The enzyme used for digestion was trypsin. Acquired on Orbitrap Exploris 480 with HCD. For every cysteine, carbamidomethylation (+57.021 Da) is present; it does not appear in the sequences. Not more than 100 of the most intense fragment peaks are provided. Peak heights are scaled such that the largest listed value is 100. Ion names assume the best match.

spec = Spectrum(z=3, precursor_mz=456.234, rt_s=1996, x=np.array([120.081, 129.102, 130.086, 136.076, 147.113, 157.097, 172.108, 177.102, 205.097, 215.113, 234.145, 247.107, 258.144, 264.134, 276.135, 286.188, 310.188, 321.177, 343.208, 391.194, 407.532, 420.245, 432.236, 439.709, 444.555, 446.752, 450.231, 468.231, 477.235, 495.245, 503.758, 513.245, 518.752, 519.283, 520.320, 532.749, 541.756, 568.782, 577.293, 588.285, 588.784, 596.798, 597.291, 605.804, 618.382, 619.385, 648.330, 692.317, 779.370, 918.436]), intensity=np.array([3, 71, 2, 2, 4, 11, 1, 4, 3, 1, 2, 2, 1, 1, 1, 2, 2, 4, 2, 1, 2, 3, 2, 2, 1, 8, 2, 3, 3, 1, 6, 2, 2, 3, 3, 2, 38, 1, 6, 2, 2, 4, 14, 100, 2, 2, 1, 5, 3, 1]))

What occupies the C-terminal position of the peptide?
Lysine [K].

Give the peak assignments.
Imm-F 120.081
a2+ 129.102
y1-NH3+ 130.086
y1+ 147.113
b2+ 157.097
int GF-CO 177.102
int GF 205.097
y2-H2O+ 258.144
int GFA 276.135
int GFAR 432.236
precursor-H2O+++ 450.231
y8-NH3++ 495.245
y8++ 503.758
y4+ 519.283
y9-NH3++ 568.782
y9++ 577.293
y10-H2O++ 596.798
y10-NH3++ 597.291
y10++ 605.804
y5+ 648.330
y6+ 779.370

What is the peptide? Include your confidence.
GVGFARMESREK
Confidence: 0.99
Other possibilities: none

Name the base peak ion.
That peak, m/z 605.804, is y10++: the last 10 residues (GFARMESREK), charge 2+.

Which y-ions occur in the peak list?
y1, y4, y5, y6, y8, y9 and y10.

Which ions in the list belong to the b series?
b2.